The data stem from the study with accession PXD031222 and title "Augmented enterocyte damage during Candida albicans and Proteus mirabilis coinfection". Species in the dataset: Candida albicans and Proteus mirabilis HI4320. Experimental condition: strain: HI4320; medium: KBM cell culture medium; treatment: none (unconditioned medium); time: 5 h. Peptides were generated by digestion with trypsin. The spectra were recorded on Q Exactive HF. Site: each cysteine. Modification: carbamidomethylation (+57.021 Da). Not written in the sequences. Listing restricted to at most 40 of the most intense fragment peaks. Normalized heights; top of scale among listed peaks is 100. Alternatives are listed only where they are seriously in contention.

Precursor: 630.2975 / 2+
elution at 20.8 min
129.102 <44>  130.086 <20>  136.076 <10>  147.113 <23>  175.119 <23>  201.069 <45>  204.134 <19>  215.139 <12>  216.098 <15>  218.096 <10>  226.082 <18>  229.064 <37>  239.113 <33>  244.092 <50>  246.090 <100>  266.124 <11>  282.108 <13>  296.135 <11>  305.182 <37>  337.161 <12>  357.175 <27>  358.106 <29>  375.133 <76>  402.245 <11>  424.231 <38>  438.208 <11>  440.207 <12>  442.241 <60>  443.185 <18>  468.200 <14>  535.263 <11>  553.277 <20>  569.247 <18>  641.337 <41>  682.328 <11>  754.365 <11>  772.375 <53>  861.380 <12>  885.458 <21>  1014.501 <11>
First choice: MNELMAQHTGK, probability 0.99
Modifications: none
Molecular formula: C51H86N16O17S2
Calculated monoisotopic mass: 1258.5798 Da
Mass error: +0.5 ppm
Intensity explained: 81%
Taxon: Proteus mirabilis
Measured neutral mass: 1258.580 Da
Assigned peaks:
129.102 <44> [y1-H2O]  130.086 <20> [y1-NH3]  136.076 <10> [none]  147.113 <23> [y1]  175.119 <23> [none]  201.069 <45> [none]  204.134 <19> [y2]  215.139 <12> [none]  216.098 <15> [internal NE-CO]  218.096 <10> [a2]  226.082 <18> [internal NE-H2O]  229.064 <37> [b2-NH3]  239.113 <33> [internal HT]  244.092 <50> [internal NE]  246.090 <100> [b2]  266.124 <11> [internal QH]  282.108 <13> [none]  296.135 <11> [internal HTG]  305.182 <37> [y3]  337.161 <12> [internal AQH]  357.175 <27> [internal NEL]  358.106 <29> [b3-NH3]  375.133 <76> [b3]  402.245 <11> [none]  424.231 <38> [y4-H2O]  438.208 <11> [internal AQHT]  440.207 <12> [none]  442.241 <60> [y4]  443.185 <18> [none]  468.200 <14> [internal MAQH]  535.263 <11> [none]  553.277 <20> [y5-NH3]  569.247 <18> [none]  641.337 <41> [y6]  682.328 <11> [none]  754.365 <11> [y7-H2O]  772.375 <53> [y7]  861.380 <12> [none]  885.458 <21> [y8]  1014.501 <11> [y9]